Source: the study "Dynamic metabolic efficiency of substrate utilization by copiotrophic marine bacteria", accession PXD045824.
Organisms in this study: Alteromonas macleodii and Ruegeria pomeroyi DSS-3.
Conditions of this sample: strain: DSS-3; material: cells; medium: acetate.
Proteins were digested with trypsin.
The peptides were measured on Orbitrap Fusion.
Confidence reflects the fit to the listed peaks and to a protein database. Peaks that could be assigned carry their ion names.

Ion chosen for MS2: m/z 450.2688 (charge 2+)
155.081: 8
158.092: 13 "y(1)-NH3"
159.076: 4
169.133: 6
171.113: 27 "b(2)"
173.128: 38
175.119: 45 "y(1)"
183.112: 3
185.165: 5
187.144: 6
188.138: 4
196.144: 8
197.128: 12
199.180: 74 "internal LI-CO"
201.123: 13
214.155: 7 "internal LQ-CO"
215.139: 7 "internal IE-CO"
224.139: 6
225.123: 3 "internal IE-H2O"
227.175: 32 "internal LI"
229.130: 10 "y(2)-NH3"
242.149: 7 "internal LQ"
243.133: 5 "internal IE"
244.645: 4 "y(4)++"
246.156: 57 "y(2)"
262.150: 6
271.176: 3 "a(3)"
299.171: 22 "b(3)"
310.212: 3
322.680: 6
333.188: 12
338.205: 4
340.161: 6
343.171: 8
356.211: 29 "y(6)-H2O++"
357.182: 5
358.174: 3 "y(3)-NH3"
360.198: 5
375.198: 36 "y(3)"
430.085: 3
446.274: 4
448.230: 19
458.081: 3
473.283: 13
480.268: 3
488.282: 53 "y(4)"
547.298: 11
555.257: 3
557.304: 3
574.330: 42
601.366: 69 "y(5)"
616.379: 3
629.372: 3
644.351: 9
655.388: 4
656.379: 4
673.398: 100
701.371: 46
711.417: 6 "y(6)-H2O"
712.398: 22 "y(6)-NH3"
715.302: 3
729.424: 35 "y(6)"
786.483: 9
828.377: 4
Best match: GLQLIEAR (very strong)
Formula: C39H70N12O12
Calculated monoisotopic mass: 898.5236 Da
Precursor error: -0.6 ppm
Cleavages seen: 6 of 7
Species: Ruegeria pomeroyi